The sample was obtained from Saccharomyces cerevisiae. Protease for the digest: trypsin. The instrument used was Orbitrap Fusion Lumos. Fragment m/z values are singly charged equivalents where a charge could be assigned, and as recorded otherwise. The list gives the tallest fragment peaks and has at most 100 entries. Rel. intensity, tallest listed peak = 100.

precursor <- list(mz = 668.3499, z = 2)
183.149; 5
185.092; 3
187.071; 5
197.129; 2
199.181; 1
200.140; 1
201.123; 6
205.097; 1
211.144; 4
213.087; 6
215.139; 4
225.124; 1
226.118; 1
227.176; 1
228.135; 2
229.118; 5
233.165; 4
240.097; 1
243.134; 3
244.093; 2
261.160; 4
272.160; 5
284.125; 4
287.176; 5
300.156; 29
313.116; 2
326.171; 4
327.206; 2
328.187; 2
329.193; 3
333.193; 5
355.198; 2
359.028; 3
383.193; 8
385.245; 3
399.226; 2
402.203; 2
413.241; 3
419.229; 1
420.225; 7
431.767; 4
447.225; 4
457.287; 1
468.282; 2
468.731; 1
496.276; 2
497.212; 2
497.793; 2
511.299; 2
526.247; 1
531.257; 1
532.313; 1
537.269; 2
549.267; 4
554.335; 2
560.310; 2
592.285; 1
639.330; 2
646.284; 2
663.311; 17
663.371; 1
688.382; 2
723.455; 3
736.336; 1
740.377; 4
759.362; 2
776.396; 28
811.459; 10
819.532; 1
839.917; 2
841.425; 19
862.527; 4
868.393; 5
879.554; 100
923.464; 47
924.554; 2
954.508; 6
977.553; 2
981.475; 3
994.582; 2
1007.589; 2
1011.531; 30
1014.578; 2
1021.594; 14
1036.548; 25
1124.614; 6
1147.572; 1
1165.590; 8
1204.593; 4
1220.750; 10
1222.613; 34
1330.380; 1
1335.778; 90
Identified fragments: 923.464 y7; 1222.613 y10; 300.156 b3; 776.396 y6; 1036.548 y8; 663.311 y5; 1165.590 y9; 420.225 y3; 333.193 y2; 272.160 a3; 549.267 y4; 1204.593 y10-H2O; 447.225 internal-GELF; 413.241 b4; 385.245 a4; 560.310 b5; 759.362 y6-NH3; 646.284 y5-NH3; 532.313 a5; 531.257 y4-H2O; 1147.572 y9-H2O
Match: IGELFLNESWK
Reliability: near certain, 99%
Modifications: none
Calculated monoisotopic mass: 1334.6871 Da
Intensity explained: 34%
Backbone bonds with an ion: 9 of 10
Order not shown by the fragments: W10-K11